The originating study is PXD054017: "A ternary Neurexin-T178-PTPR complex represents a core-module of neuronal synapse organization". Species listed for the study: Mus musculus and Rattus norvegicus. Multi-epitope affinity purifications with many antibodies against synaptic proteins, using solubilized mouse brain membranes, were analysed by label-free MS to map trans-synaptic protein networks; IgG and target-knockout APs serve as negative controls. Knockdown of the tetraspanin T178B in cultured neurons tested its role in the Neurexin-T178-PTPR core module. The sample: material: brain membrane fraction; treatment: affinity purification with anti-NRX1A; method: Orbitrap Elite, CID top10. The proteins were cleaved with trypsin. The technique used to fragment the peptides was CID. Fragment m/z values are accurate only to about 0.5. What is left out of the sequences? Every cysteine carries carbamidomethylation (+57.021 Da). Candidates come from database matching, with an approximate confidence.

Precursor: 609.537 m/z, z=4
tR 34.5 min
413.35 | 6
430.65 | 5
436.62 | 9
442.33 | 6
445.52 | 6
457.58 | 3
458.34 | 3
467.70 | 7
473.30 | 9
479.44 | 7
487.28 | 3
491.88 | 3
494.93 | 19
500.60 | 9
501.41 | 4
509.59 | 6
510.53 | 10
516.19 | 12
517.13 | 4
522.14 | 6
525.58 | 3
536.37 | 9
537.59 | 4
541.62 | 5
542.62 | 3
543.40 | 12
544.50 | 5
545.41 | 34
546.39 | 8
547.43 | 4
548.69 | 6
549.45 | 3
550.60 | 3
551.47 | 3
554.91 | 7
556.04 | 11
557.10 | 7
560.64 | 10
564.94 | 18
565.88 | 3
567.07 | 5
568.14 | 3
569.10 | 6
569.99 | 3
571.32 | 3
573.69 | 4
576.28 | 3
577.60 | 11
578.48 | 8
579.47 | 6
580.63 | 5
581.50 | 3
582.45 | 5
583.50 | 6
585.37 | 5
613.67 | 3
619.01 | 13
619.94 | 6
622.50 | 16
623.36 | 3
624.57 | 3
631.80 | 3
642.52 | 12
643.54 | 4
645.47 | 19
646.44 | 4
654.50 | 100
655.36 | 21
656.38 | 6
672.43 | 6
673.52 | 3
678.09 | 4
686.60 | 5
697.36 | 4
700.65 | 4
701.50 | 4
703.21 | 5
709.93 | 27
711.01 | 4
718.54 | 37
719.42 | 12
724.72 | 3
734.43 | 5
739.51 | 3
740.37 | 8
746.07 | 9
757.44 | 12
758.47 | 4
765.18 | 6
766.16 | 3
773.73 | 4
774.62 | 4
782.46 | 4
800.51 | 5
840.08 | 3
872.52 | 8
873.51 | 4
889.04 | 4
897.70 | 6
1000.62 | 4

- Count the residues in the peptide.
  Its length is 22 residues.

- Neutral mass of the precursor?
  2434.119 Da, calculated as (m/z − 1.00728) × 4.

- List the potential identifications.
    SLKLTVDDQQAM(ox)TGQM(ox)AGDHTR (99%)

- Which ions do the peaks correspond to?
  654.50 y12^2; 718.54 y13^2; 545.41 y10^2; 645.47 y12-H2O^2; 494.93 y9^2; 564.94 b10^2; 619.01 y11^2; 543.40 b5; 642.52 b6; 757.44 b7; 560.64 y15^3; 436.62 y12^3 or b8^2; 746.07 y20^3; 872.52 b8; 442.33 b4; 413.35 y3; 544.50 b5 isotope; 585.37 y5; 1000.62 b9; 758.47 b7 isotope; 873.51 b8 isotope; 643.54 b6 isotope

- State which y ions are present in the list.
  y3, y5, y9, y10, y11, y12, y13, y15 and y20.

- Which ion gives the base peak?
  m/z 654.50, ion y12^2, the last 12 residues (AMTGQMAGDHTR), charge 2+.

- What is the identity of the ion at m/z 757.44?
  It is b7 at m/z 757.44: the first 7 residues (SLKLTVD), charge 1+.